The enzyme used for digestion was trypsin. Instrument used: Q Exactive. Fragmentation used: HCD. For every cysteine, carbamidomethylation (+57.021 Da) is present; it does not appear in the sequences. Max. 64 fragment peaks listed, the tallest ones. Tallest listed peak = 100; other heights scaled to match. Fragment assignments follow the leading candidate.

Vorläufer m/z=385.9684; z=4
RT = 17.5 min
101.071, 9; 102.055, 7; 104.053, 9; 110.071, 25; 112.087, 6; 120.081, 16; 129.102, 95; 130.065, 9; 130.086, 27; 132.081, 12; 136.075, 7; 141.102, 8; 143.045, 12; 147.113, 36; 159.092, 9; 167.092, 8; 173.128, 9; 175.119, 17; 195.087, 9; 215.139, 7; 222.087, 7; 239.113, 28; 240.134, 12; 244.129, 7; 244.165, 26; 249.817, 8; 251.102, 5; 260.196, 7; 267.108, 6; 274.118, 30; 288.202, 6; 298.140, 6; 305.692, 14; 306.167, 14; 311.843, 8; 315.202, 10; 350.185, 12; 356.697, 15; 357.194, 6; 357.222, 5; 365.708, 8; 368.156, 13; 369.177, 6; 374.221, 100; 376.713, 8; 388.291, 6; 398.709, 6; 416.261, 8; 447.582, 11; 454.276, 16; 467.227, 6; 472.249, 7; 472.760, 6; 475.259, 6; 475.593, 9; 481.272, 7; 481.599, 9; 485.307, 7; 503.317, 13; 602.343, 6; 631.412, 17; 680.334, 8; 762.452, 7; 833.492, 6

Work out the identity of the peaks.
101.071 imm Q, 102.055 imm E, 104.053 imm M, 110.071 imm H, 129.102 y1-H2O, 130.086 y1-NH3, 147.113 y1, 173.128 a2, 260.196 y2, 368.156 internal THE, 388.291 y3, 447.582 y11+++, 467.227 b4, 472.760 y8-NH3++, 481.272 y8++, 485.307 y4-H2O, 503.317 y4, 602.343 y10++, 631.412 y5, 762.452 y6, 833.492 y7

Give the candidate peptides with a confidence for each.
* VTHELQAMKDKIK (confidence 0.99)

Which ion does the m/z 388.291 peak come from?
The identity of the m/z 388.291 peak is y3: the last 3 residues (KIK), charge 1+.

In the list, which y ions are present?
y1, y2, y3, y4, y5, y6, y7, y8, y10 and y11.